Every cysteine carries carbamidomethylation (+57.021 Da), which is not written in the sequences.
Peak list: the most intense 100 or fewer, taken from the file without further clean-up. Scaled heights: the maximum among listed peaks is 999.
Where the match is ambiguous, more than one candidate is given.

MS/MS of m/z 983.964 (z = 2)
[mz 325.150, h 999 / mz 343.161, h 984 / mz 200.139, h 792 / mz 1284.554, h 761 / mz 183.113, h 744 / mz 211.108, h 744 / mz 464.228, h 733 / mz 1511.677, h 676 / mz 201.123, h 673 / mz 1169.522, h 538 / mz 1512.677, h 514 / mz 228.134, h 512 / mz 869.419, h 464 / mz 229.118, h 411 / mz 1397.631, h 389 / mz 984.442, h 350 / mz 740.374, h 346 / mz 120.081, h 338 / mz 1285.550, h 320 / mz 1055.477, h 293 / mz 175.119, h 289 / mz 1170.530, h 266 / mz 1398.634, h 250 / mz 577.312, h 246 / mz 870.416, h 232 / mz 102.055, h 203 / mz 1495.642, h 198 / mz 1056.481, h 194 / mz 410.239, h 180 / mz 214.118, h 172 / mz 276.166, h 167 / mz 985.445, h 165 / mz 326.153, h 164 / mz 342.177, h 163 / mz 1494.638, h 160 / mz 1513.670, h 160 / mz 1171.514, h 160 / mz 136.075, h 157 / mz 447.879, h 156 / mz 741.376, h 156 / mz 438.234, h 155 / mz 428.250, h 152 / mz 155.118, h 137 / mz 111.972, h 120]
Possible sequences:
1. EVNINLDNADEYIGMTR - near certain
Chemical formula: C82H131N23O31S | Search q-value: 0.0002 | Order not shown by the fragments: E1-V2, A9-D10, G14-M15
Peaks accounted for:
ion	m/z
y1	175.119
y2	276.166
y4	464.228
y5	577.312
y6	740.374
y7	869.419
y9	1055.477
y10	1169.522
y11	1284.554
y12	1397.631
y13	1511.677
b2	229.118
b3	343.161
y13-NH3	1494.638
b2-H2O	211.108
b3-H2O	325.150
b4-H2O	438.234
a1	102.055
a2	201.123
internal-NI-CO	200.139
internal-VN	214.118
internal-NI	228.134
internal-NIN	342.177
Y immonium	136.075
b3-H2O 13C	326.153
y6 13C	741.376
y7 13C	870.416
y9 13C	1056.481
y10 13C	1170.530
y11 13C	1285.550
y12 13C	1398.634
y13-NH3 13C	1495.642
y13 13C	1512.677
y13 13C2	1513.670

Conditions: Source species: Synechococcus elongatus PCC 7942 = FACHB-805. Sample details: strain: PCC 7942; material: isolated thylakoid membranes; genotype: wild type; medium: BG11; treatment: growth light (40 µmol photons m-2 s-1); time: 14 days. The proteins had been digested by trypsin. The mass spectrometer used for acquisition was Q Exactive.